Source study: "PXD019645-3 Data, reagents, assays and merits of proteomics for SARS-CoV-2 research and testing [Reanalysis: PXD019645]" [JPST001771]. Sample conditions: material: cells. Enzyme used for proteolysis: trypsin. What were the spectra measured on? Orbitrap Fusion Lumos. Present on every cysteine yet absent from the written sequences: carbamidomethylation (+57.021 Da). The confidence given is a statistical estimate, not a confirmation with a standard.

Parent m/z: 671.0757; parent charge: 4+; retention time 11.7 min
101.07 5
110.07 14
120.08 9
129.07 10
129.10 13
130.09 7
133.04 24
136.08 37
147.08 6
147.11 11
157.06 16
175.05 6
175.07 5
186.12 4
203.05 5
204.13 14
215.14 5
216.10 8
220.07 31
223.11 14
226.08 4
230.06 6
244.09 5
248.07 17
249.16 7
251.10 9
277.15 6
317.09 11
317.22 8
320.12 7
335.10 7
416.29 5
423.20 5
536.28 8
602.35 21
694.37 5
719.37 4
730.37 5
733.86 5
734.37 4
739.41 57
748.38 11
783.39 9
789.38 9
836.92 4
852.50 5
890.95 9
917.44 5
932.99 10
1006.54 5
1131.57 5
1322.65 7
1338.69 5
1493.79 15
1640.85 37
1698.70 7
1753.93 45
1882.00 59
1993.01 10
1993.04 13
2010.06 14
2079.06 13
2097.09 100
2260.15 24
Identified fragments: 147.11: y1, 204.13: y2, 317.22: y3, 416.29: y4, 602.35: y6, 739.41: y7, 852.50: y8, 1493.79: y13, 1640.85: y14, 1753.93: y15, 1882.00: y16, 2010.06: y17, 2097.09: y18, 2260.15: y19, 248.07: b2, 335.10: b3, 129.10: y1-H2O, 130.09: y1-NH3, 186.12: y2-H2O, 932.99: y16-NH3 2+, 1993.04: y17-NH3, 2079.06: y18-H2O, 230.06: b2-H2O, 317.09: b3-H2O, 1698.70: b14-H2O, 133.04: a1, 220.07: a2, 147.08: int SS-CO, 157.06: int SS-H2O, 175.07: int SS, 216.10: int SQ, 223.11: int SY-CO, 251.10: int SY, 423.20: int HGEV, 101.07: imm Q, 110.07: imm H, 120.08: imm F, 136.08: imm Y
Proposed peptide: CSSSYSQQIFRPCDLIHGEVLGK
Confidence: 99%
PTMs: only the fixed ones
Molecular formula: C115H181N33O37S2
Calculated monoisotopic mass: 2680.2738 Da
Error: -0.0 ppm
Matched intensity: 81%
Backbone bonds with an ion: 16 of 22
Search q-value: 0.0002
Measured neutral mass: 2680.274 Da
Order not fixed by the main ion series: C1-S2, R11-L15, G18-E19